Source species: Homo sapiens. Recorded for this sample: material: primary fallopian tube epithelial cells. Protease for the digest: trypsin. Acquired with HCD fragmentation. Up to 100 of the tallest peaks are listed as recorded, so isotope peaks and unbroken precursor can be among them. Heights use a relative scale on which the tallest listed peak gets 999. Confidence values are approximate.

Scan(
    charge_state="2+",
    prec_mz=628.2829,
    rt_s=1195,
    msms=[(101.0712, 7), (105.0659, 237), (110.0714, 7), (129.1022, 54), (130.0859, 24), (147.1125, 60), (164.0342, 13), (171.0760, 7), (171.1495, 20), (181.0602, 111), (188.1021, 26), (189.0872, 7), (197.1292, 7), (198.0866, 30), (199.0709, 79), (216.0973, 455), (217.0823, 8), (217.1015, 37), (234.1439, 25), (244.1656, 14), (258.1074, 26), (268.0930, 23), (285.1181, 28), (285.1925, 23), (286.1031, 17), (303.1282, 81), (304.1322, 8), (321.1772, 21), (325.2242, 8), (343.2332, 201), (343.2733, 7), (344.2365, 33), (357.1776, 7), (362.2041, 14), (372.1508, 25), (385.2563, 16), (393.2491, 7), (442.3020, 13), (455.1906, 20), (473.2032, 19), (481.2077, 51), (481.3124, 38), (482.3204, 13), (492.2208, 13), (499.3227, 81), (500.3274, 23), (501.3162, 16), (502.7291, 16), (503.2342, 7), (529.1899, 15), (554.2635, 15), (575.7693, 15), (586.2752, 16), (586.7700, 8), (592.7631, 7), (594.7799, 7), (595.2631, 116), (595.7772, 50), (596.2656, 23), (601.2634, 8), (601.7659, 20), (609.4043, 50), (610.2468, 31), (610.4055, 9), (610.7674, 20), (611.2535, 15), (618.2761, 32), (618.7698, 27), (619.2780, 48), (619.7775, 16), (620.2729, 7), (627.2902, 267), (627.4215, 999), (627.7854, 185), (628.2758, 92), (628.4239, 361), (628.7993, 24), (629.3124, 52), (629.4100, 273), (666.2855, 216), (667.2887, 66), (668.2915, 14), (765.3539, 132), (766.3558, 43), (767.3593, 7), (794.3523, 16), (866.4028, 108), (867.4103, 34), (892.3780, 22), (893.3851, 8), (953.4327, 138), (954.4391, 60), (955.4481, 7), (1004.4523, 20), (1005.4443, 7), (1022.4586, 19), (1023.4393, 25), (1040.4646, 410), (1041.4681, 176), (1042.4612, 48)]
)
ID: SQSSTVANC[Carbamidomethyl]SSK (confident)
Formula: C47H82N16O22S
Monoisotopic mass: 1254.5510 Da
Mass error: +0.2 ppm
Cleavages seen: 9 of 11
Protein: E3 ubiquitin-protein ligase SH3RF1 (SH3RF1, Q7Z6J0)
Protein's organism: Homo sapiens
Precursor neutral mass: 1254.551 Da
Order not shown by the fragments: S1-Q2, A7-N8
Peak identities: 101.0712 (immonium Q) | 129.1022 (y1-H2O+) | 130.0859 (y1-NH3+) | 147.1125 (y1+) | 171.0760 (internal ST-H2O) | 188.1021 (a2+) | 189.0872 (internal ST) | 198.0866 (b2-H2O+) | 199.0709 (b2-NH3+) | 216.0973 (b2+) | 217.1015 (b2+ isotope) | 234.1439 (y2+) | 285.1181 (b3-H2O+) | 286.1031 (b3-NH3+) | 303.1282 (b3+) | 304.1322 (b3+ isotope) | 321.1772 (y3+) | 372.1508 (b4-H2O+) | 481.2077 (y4+) | 619.2780 (p-H2O++) | 619.7775 (p-H2O++ isotope) | 666.2855 (y6+) | 667.2887 (y6+ isotope) | 668.2915 (y6+ 2nd isotope) | 765.3539 (y7+) | 766.3558 (y7+ isotope) | 767.3593 (y7+ 2nd isotope) | 866.4028 (y8+) | 867.4103 (y8+ isotope) | 953.4327 (y9+) | 954.4391 (y9+ isotope) | 955.4481 (y9+ 2nd isotope) | 1022.4586 (y10-H2O+) | 1023.4393 (y10-NH3+) | 1040.4646 (y10+) | 1041.4681 (y10+ isotope)